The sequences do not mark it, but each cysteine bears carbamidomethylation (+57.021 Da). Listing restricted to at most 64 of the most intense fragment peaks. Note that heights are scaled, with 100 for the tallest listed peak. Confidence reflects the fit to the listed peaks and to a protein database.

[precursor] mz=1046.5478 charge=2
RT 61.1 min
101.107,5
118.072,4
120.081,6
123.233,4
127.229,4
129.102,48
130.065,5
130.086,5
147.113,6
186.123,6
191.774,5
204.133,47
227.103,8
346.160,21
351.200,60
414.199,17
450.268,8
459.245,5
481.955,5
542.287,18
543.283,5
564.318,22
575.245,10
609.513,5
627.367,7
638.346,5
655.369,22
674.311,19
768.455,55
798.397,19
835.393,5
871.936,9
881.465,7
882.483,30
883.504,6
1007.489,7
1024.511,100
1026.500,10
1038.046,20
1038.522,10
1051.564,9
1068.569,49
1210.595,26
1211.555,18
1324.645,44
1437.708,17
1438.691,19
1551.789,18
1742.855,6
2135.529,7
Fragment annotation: 147.11 is y1 +K, 204.13 is y2 +G, 351.20 is y3 +F, 450.27 is y4 +V, 564.32 is y5 +N, 798.40 is y7 +SF, 1024.51 is y9 +PE, 1210.60 is y10 +W, 1324.65 is y11 +N, 1437.71 is y12 +I, 542.29 is b5, 655.37 is b6 +L, 768.46 is b7 +I, 882.48 is b8 +N, 1068.57 is b9 +W, 129.10 is y1-H2O, 130.09 is y1-NH3, 186.12 is y2-H2O, 1007.49 is y9-NH3, 638.35 is b6-NH3, 1051.56 is b9-NH3, 101.11 is a1, 1038.05 is parent-NH3^2, 227.10 is PE internal, 414.20 is LNGE internal, 575.25 is PESFN internal, 674.31 is PESFNV internal, 120.08 is imm. F
Top candidate: KLNGELINWPESFNVFGK [secure, 99%]
PTMs: none
Elemental formula: C98H146N24O27
Calculated monoisotopic mass: 2091.0789 Da
Precursor neutral mass: 2091.081 Da
Residues the ladder does not order: K1-E5, P10-E11, S12-F13

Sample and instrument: Origin (species): Bacillus subtilis. Recorded for this sample: strain: NCIB3610. Cleaved with trypsin. The experiment used Q Exactive as its mass spectrometer.